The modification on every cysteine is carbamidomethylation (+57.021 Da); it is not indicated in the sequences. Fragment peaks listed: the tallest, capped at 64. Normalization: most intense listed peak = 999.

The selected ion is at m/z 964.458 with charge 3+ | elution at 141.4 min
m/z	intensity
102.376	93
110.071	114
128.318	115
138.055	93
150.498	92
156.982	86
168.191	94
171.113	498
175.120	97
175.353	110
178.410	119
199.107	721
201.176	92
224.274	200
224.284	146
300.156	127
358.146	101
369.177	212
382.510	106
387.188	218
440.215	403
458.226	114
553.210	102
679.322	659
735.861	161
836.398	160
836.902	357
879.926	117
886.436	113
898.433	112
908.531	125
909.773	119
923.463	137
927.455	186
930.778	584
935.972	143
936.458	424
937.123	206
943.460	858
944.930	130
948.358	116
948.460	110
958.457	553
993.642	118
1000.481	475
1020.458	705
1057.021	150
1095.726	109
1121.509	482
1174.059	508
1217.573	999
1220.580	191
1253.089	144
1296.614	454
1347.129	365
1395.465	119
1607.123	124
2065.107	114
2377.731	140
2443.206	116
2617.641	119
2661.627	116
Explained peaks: 110.07 imm H; 171.11 a(2); 175.12 y(1); 199.11 b(2); 300.16 b(3); 369.18 b(4)-H2O; 387.19 b(4); 440.22 b(5)-H2O; 458.23 b(5); 679.32 y(13)++; 735.86 y(14)++; 836.40 b(16)++; 927.46 b(18)-H2O++; 930.78 y(27)+++; 935.97 y(18)++; 936.46 b(18)++; 958.46 prec-H2O+++; 1000.48 y(19)++; 1020.46 y(10); 1057.02 y(20)++; 1121.51 y(11); 1174.06 y(22)++; 1217.57 y(23)++; 1220.58 y(12); 1253.09 y(24)++; 1296.61 y(25)++; 1347.13 y(26)++
Candidate: TPTSASSM[+15.9949]LELETGLHVTPSPSESSSSR
Match confidence: confident
Formula: C118H195N33O49S | Calculated monoisotopic mass: 2890.3502 Da | Matched intensity: 66% | Backbone bonds with an ion: 15 of 27 | Precursor neutral mass: 2890.352 Da

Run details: Sample organism: Homo sapiens. The sample: material: cells; strain: 143B.TK- and its rho0 derivative (mixed); method: SILAC labelling, Q Exactive; silac mix: rho0 cells versus parental 143B.TK- cells. Digestion protease: trypsin. Fragmented using HCD.